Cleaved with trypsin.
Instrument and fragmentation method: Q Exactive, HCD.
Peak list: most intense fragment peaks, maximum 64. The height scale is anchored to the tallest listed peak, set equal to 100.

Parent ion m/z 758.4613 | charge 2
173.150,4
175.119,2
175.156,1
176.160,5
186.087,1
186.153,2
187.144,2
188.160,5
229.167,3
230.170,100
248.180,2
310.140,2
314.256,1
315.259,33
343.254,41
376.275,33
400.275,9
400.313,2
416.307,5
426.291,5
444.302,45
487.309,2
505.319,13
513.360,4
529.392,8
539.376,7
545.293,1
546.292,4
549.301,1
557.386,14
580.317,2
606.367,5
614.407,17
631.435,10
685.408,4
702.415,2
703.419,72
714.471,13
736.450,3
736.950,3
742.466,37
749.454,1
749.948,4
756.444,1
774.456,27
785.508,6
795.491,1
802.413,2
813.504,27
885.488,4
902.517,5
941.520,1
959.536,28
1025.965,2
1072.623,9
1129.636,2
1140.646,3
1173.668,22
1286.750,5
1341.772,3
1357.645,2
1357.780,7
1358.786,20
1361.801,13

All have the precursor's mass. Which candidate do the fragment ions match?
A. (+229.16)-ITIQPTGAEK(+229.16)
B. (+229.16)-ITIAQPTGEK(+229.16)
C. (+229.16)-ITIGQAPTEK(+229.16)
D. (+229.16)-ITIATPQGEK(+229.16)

C. b and y ions with a match: 9 for A, 9 for B, 16 for C and 9 for D.

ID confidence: 99%
Fragment matches: 186.087 -> internal GQ; 230.170 -> tag ion; 315.259 -> a1; 343.254 -> b1; 376.275 -> y1; 416.307 -> a2; 426.291 -> b2-H2O; 444.302 -> b2; 487.309 -> y2-H2O; 505.319 -> y2; 529.392 -> a3; 539.376 -> b3-H2O; 557.386 -> b3; 606.367 -> y3; 614.407 -> b4; 685.408 -> y4-H2O; 703.419 -> y4; 714.471 -> a5; 742.466 -> b5; 749.454 -> p-H2O^2; 749.948 -> p-NH3^2; 756.444 -> y5-H2O; 774.456 -> y5; 785.508 -> a6; 795.491 -> b6-H2O; 813.504 -> b6; 885.488 -> y6-NH3; 902.517 -> y6; 941.520 -> y7-H2O; 959.536 -> y7; 1072.623 -> y8; 1140.646 -> b9; 1173.668 -> y9